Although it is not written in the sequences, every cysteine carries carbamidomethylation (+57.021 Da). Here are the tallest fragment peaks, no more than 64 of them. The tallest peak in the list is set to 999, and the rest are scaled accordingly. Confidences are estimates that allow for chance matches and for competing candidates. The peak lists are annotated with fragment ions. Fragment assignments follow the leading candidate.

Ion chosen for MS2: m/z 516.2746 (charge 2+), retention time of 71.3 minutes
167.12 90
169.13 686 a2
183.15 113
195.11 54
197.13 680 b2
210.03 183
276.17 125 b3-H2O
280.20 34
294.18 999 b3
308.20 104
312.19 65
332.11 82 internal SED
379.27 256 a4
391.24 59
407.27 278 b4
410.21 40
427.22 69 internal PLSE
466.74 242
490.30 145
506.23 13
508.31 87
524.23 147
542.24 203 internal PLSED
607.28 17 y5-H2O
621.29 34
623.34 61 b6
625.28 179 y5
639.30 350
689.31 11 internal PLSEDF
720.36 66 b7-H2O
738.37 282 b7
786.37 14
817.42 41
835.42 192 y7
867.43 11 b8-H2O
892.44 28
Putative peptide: [Delta:H(2)C(2)]-VAPLSEDFK - 0.85
Precursor error: +1.1 ppm | Explained intensity: 69% | Bonds covered: 5 of 8 | Precursor neutral mass: 1030.535 Da | Residues whose order the peaks leave open: V1-A2, S5-E6, F8-K9

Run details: Source species: Salmo salar. The digest was prepared with trypsin. Instrument for these spectra: Q Exactive.